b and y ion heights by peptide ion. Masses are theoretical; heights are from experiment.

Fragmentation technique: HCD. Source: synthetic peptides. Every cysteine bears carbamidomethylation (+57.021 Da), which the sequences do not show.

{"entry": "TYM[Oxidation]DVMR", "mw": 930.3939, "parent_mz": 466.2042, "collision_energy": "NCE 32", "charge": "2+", "mz": [175.119, 265.118, 306.159, 334.149, 405.228, 412.154, 415.680, 520.255, 667.290, 830.354], "intensity": [16, 25, 6, 3, 17, 1, 7, 27, 100, 8], "label": ["y1", "b2", "y2", "y5++", "y3", "b3", "y6++", "y4", "y5", "y6"]}

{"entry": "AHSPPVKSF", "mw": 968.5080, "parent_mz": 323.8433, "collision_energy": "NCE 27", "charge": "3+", "mz": [166.086, 209.103, 253.118, 289.171, 296.135, 381.213, 393.188, 480.282, 490.241, 577.334], "intensity": [47, 68, 10, 8, 100, 92, 49, 43, 11, 26], "label": ["y1", "b2", "y2", "y5++", "b3", "y3", "b4", "y4", "b5", "y5"]}

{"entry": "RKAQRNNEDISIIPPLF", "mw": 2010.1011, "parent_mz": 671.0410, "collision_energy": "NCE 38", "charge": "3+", "mz": [166.086, 279.170, 376.223, 434.747, 473.276, 499.268, 556.781, 613.323, 656.839, 713.381, 769.924, 818.450], "intensity": [31, 8, 28, 2, 100, 8, 77, 10, 73, 100, 58, 3], "label": ["y1", "y2", "y3", "b7++", "y4", "b8++", "b9++", "b10++", "b11++", "b12++", "b13++", "b14++"]}

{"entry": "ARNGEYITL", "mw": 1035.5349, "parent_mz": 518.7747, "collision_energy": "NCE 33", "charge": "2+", "mz": [132.102, 228.146, 233.150, 346.162, 399.210, 453.227, 528.253, 691.316, 804.400, 905.448], "intensity": [41, 3, 76, 3, 3, 15, 45, 100, 70, 16], "label": ["y1", "b2", "y2", "b6++", "b4", "b8++", "b5", "b6", "b7", "b8"]}

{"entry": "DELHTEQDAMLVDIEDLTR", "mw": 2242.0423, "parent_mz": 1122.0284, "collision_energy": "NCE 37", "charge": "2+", "mz": [175.119, 245.077, 389.251, 495.220, 504.278, 596.267, 746.404, 861.431, 1073.584, 1204.624, 1275.661, 1390.688, 1647.789, 1748.837], "intensity": [23, 23, 80, 46, 18, 28, 100, 23, 25, 24, 22, 20, 23, 32], "label": ["y1", "b2", "y3", "b4", "y4", "b5", "y6", "y7", "y9", "y10", "y11", "y12", "y14", "y15"]}